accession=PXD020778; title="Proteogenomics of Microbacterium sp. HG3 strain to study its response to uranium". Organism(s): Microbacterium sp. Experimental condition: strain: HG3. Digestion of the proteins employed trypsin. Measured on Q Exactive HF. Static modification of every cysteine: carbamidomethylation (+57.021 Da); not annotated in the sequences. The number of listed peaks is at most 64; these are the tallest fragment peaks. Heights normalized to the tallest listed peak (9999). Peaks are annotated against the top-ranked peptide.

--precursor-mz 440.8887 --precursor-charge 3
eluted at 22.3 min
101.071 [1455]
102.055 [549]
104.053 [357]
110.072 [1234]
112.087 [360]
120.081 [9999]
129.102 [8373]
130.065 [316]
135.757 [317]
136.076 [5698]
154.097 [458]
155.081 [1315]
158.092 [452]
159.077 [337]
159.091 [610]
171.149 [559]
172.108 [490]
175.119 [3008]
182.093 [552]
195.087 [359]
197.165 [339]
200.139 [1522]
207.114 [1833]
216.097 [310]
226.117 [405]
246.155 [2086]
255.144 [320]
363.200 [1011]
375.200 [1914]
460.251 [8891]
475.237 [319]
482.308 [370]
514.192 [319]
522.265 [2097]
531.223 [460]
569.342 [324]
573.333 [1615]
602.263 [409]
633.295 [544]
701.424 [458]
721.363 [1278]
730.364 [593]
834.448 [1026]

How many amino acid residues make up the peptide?
It has 11 residues.

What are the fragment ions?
{"175.119": "y1+ +R", "246.155": "y2+ +A", "375.200": "y3+ +E", "522.265": "y4+ +F", "721.363": "y6+ +AQ", "834.448": "y7+ +I", "158.092": "y1-NH3+", "633.295": "y5-NH3+", "216.097": "a2+", "101.071": "immonium Q", "102.055": "immonium E", "112.087": "immonium R-NH3", "120.081": "immonium F"}

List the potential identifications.
NEDKIAQFEAR, near certain, 99%

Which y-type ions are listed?
y1, y2, y3, y4, y6 and y7.

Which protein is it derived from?
3-isopropylmalate dehydratase small subunit (leuD, A0ACD4B1Q0, Microbacterium maritypicum), residues 176 to 186.